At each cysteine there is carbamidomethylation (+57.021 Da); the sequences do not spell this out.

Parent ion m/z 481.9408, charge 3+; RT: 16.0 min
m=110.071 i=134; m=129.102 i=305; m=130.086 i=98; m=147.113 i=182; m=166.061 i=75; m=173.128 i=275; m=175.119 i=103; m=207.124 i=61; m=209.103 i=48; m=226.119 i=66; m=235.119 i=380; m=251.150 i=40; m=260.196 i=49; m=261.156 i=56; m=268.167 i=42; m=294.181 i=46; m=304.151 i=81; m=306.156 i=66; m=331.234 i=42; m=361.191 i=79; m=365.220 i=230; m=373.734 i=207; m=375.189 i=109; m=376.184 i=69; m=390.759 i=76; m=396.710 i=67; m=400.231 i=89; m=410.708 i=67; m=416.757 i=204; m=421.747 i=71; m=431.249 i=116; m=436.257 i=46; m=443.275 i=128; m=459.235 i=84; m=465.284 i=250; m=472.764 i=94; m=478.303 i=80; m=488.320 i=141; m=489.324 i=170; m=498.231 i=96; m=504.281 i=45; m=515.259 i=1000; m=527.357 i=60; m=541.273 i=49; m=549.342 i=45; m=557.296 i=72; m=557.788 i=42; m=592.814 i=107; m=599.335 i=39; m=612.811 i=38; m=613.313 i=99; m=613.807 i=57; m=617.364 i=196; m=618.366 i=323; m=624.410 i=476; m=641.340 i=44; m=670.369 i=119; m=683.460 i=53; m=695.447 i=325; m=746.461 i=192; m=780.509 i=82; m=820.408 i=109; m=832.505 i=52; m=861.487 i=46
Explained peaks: y1 147.113, y2 260.196, y3 331.234, y5 527.357, y6 624.410, y7 695.447, y8 832.505, y8++ 416.757, y9++ 465.284, b3 400.231, b4 515.259, b6++ 375.189, b7 820.408, b7++ 410.708, b8++ 459.235, b10++ 557.296, b11++ 592.814, y1-H2O 129.102, y1-NH3 130.086, b4-NH3 498.231, PH-CO internal 207.124, HA internal 209.103, PH internal 235.119, PVA internal 268.167, PPV internal 294.181, PHA internal 306.156, APPV internal 365.220, PPVAI internal 478.303, PHAPPV internal 599.335, immonium H 110.071
Putative peptide: RKDDPHAPPVAIK [confident, 99%]
Monoisotopic mass: 1442.7994 Da | Precursor mass error: +0.8 ppm | Matched intensity: 59% | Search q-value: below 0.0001 | From protein: AGC kinase (TGME49_226030, A0A125YVN4) | Position in protein: 53-65

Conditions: The analysed material came from Toxoplasma gondii ME49. Sample conditions: strain: ME49; extract: in-gel tryptic digest. enzyme=trypsin. The measurements were made on Orbitrap Eclipse.